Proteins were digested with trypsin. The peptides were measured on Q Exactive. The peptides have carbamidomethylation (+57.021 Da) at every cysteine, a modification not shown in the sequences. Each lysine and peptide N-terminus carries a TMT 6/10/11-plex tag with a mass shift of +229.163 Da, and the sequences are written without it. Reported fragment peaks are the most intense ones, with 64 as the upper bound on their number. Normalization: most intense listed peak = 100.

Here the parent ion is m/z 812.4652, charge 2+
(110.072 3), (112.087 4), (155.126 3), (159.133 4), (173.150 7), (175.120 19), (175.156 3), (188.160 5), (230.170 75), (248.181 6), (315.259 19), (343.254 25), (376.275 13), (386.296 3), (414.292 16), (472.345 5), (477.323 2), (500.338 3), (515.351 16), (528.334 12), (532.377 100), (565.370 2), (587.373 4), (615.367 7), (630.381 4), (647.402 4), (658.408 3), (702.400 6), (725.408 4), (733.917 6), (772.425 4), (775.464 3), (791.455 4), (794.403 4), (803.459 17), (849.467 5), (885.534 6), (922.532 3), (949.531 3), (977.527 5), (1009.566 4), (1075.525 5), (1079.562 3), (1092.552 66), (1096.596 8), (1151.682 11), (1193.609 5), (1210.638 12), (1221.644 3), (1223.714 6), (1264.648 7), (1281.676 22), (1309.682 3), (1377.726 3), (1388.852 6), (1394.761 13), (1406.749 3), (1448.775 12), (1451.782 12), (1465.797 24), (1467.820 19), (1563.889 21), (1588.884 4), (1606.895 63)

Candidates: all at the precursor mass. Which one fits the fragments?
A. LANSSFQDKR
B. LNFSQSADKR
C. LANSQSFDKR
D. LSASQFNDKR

Answer: A (LANSSFQDKR). Count of matched b and y ions: 18 for A, 8 for B, 14 for C and 8 for D.

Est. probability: 99%
Peaks accounted for:
mz,ion
532.377,y2
230.170,intact tag
1092.552,b8
343.254,b1
1281.676,y9
315.259,a1
175.120,y1
803.459,parent-18^2
414.292,b2
515.351,y2-17
1210.638,y8
528.334,b3
1096.596,y7
615.367,b4
1264.648,y9-17
702.400,b5
1193.609,y8-17
977.527,b7
1075.525,b8-17
849.467,b6
725.408,b9^2
1009.566,y6
587.373,a4
112.087,imm. R-17
630.381,y3-17
647.402,y3
500.338,a3
922.532,y5
949.531,a7
386.296,a2
775.464,y4
1079.562,y7-17